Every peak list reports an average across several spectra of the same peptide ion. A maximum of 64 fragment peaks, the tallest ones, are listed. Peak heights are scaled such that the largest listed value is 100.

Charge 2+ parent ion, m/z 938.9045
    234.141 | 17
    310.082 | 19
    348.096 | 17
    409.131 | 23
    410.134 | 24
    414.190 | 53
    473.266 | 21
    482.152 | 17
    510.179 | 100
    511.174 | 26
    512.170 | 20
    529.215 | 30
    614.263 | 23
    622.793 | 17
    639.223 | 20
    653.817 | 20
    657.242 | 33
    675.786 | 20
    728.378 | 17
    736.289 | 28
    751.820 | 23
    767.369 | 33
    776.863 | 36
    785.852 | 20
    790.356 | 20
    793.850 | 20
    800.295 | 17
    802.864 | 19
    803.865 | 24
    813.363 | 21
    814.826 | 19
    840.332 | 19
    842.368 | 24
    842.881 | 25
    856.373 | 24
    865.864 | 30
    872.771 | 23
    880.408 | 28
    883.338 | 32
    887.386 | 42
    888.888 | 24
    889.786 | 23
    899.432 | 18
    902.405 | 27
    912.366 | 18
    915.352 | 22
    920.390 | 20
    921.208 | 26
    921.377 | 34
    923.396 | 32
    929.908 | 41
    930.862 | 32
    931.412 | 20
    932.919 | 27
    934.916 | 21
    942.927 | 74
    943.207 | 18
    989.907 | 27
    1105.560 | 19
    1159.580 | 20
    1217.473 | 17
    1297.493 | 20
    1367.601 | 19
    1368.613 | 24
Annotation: y3 +TC[Carbamidomethyl]E = 409.131; y4 +T = 510.179; y5 +F = 657.242; y7 +PE = 883.338; b4 = 414.190; b5 +D = 529.215; b8 +LTH = 880.408; b12 = 1367.601; y5-H2O = 639.223; y10-H2O = 1217.473; b12-NH3^2 = 675.786; b15-H2O^2 = 856.373; int. PEFTTC[Carbamidomethyl] = 736.289; y4 13C = 511.174; b12 13C = 1368.613
Top hit: NEGIDLTHNPEFTTC[Carbamidomethyl]E (0.90)
PTMs: carbamidomethylation on C15; Monoisotopic mass: 1875.7945 Da; Explained intensity: 29%

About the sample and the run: Origin (species): Zea mays. Fragmentation by CID.